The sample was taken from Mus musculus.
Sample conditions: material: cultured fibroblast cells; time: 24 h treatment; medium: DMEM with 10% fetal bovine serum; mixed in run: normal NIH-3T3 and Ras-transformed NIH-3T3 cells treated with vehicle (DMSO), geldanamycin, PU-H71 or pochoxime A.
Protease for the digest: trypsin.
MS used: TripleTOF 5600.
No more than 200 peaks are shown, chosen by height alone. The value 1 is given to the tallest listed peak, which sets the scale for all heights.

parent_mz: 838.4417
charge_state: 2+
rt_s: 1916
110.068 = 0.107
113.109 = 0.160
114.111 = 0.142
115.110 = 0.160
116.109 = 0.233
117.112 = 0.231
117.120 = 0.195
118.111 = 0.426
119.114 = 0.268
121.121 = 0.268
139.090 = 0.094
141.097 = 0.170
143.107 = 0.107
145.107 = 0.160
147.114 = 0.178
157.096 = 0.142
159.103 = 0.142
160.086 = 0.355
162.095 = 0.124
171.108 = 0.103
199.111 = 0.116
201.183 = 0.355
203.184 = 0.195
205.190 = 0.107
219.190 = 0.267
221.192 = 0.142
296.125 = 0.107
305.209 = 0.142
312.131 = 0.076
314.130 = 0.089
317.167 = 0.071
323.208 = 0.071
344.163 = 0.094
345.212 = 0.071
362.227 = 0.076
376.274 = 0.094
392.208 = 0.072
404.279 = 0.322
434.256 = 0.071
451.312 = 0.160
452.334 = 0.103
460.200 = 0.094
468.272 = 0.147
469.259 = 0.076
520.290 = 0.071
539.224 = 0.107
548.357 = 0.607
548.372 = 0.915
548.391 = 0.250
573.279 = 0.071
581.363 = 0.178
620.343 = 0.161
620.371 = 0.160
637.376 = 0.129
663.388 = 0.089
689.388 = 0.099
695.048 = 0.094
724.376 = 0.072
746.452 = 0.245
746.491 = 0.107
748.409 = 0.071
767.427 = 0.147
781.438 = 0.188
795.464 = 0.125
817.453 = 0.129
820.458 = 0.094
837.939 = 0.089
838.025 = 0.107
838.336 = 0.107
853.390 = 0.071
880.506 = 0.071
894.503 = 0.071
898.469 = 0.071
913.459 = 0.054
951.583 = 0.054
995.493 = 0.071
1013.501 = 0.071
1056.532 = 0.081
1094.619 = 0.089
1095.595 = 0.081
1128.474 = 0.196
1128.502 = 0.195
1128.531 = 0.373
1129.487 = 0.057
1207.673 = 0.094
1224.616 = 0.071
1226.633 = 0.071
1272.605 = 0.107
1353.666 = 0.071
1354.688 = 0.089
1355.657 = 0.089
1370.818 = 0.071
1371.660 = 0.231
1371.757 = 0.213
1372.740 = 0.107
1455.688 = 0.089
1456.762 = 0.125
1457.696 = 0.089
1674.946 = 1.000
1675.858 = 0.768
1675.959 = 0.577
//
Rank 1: (+304.21)-VTDFMDDPK(+304.21)
Conf.: firm
Lower-ranked matches: none in contention
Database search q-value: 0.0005
Source protein: Protein IMPACT (Impact, O55091)
Taxon: Mus musculus
Stretches of unproven order: T2-D3
Explained peaks:
ion	m/z
reporter	113.109
reporter	114.111
reporter	115.110
reporter	116.109
reporter	117.112
reporter	117.120
reporter	118.111
reporter	119.114
reporter	121.121
b1	404.279
y1	451.312
y2	548.372
y3	663.388
b4	767.427
b5	898.469
b6-H2O	995.493
b6	1013.501
y6	1056.532
b7	1128.531
y8	1272.605